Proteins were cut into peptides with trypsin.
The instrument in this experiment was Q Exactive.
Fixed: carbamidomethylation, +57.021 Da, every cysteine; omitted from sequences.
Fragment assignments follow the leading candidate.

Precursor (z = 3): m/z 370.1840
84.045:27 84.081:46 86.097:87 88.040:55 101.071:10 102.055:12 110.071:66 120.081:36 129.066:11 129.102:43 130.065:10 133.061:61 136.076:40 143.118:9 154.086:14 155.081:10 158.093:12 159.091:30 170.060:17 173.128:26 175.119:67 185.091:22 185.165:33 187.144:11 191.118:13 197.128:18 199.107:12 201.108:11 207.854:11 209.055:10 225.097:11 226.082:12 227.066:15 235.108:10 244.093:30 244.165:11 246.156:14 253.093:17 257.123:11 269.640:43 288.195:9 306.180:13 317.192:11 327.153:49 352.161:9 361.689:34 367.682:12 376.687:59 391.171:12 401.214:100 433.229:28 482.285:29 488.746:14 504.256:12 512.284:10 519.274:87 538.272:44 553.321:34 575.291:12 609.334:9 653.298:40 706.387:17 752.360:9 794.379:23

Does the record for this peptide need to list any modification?
No.

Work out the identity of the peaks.
175.119 y1, 401.214 y3, 201.108 y3(2+), 538.272 y4, 269.640 y4(2+), 653.298 y5, 327.153 y5(2+), 752.360 y6, 376.687 y6(2+), 433.229 y7(2+), 244.093 b2, 158.093 y1-17, 367.682 y6-18(2+), 488.746 y8-17(2+), 226.082 b2-18, 227.066 b2-17, 88.040 a1, 225.097 int. DH-28, 253.093 int. DH, 352.161 int. VDH, 84.045 imm E-18, 86.097 imm L/I, 101.071 imm Q, 102.055 imm E, 110.071 imm H

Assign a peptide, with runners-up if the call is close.
DQLVDHPER (almost certain)

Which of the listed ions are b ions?
b2.

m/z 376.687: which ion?
m/z 376.687 is y6(2+): the last 6 residues (VDHPER), charge 2+.

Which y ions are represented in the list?
y1, y3, y4, y5, y6 and y7.

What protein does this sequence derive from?
Glycosyl transferase (RAM_45700, A0A9R0P7H5), residues 112 to 120.